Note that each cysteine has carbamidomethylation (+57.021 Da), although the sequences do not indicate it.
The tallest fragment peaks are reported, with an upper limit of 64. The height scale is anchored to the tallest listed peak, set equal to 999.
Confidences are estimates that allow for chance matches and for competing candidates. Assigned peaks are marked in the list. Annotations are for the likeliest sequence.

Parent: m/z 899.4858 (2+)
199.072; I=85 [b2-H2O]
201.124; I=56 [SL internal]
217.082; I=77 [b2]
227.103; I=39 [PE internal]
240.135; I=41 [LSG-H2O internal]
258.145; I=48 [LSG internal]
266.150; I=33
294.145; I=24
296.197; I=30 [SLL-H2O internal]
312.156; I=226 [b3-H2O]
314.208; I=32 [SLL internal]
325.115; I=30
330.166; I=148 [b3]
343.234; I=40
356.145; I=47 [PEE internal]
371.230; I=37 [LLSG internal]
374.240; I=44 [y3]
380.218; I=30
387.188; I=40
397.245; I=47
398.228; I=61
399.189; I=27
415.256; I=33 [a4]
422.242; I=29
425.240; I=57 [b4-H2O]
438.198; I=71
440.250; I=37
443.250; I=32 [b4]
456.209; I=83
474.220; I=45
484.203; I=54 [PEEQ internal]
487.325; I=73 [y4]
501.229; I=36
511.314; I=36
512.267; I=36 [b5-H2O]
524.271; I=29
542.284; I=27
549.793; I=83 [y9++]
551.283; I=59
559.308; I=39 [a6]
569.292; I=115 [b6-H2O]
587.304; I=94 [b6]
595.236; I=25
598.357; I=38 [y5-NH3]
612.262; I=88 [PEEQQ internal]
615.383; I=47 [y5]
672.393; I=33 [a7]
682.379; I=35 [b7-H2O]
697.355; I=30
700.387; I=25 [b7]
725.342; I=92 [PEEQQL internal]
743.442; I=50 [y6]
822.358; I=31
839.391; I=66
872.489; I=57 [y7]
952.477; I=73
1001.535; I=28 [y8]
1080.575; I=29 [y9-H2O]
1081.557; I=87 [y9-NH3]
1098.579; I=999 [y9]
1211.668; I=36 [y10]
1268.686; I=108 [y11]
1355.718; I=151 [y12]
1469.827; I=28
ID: ESLLSGIPEEQQLNLK
P(correct): 99%
Not ruled out: none close
Modified residues: none
Error: +2.8 ppm
Explained intensity: 77%
Bonds covered: 12 of 15
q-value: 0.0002
Measured neutral mass: 1796.957 Da
Residues the ladder does not order: E1-S2, N14-K16

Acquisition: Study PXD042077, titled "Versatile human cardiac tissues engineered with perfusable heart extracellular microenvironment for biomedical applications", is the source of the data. Organism(s): Sus scrofa domesticus. Recorded for this sample: material: decellularized heart extracellular matrix hydrogel. The digestion used trypsin. Tandem mass spectra were obtained on Q Exactive HF by means of HCD fragmentation.